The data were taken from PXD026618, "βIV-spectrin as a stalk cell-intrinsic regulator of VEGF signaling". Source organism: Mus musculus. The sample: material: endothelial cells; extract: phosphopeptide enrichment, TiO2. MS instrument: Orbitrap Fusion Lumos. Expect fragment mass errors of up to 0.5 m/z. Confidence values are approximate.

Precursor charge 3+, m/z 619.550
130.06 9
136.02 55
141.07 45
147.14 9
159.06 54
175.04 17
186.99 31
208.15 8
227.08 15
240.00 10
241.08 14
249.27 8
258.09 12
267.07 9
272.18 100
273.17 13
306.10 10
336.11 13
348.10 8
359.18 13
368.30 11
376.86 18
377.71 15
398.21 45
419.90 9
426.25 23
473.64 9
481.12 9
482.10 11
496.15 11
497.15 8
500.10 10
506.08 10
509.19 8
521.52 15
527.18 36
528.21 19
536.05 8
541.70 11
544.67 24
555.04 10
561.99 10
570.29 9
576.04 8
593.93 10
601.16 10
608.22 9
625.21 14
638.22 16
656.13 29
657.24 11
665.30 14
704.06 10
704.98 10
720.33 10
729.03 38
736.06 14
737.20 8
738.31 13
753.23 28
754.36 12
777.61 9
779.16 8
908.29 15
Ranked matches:
* GEEQEHS(+79.97)EPEEGS(+79.97)PR (0.99)
Modifications: phosphorylation on S7 and phosphorylation on S13; Theoretical neutral mass: 1855.6299 Da; Bonds covered: 5 of 14; Protein match: G patch domain-containing protein 8 (Gpatch8, A2A6A1); Location: 1173-1187; Residues the ladder does not order: G1-E2, E3-E10, G12-S13
Fragment matches: 175.04 y1; 272.18 y2; 496.15 y4; 625.21 y5; 186.99 b2; 398.21 y4-98; 527.18 y5-98; 593.93 y10-98^2; 908.29 b8-98; 159.06 a2; 426.25 y7^2 or b4-18